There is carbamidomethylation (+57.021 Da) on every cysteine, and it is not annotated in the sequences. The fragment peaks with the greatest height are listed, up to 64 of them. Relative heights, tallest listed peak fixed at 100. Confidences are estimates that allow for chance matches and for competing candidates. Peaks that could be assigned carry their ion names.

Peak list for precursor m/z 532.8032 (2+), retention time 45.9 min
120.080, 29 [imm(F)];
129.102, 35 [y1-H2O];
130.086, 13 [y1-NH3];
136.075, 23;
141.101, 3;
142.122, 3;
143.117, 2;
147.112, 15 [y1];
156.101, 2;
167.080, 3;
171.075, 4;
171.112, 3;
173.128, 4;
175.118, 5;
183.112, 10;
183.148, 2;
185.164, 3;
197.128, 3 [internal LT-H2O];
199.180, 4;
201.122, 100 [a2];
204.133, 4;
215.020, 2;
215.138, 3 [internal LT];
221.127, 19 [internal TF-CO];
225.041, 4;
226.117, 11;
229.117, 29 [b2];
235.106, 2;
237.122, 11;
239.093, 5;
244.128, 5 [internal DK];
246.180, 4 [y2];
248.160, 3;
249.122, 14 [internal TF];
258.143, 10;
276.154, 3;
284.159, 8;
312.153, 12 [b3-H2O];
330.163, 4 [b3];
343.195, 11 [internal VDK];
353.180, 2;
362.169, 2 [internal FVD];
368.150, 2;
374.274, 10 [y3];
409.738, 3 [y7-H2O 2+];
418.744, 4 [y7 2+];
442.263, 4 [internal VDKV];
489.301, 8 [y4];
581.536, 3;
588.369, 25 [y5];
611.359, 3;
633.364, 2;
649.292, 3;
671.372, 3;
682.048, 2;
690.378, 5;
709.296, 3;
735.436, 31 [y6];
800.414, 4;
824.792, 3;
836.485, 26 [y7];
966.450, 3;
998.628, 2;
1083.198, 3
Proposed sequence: DLTFVDKVK
Confidence: confident
Next best: none
Modified residues: none
Molecular formula: C49H81N11O15
Calculated monoisotopic mass: 1063.5914 Da
Mass error: +0.5 ppm
Organism: Saccharomyces cerevisiae
Order not fixed by the main ion series: D1-L2

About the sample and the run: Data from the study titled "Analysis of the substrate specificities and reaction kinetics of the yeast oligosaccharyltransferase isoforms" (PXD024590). Taxonomy: Saccharomyces cerevisiae. Sample conditions: strain: BY4742 derivative; material: purified oligosaccharyltransferase complex; genotype: OST3 complex only (ost6 deletion, OST3 overexpression, OST4-1D4 tag); extract: tryptic peptides, EndoH deglycosylated. Enzymatic digestion was performed using trypsin. Precursors were fragmented using HCD; instrument: Q Exactive.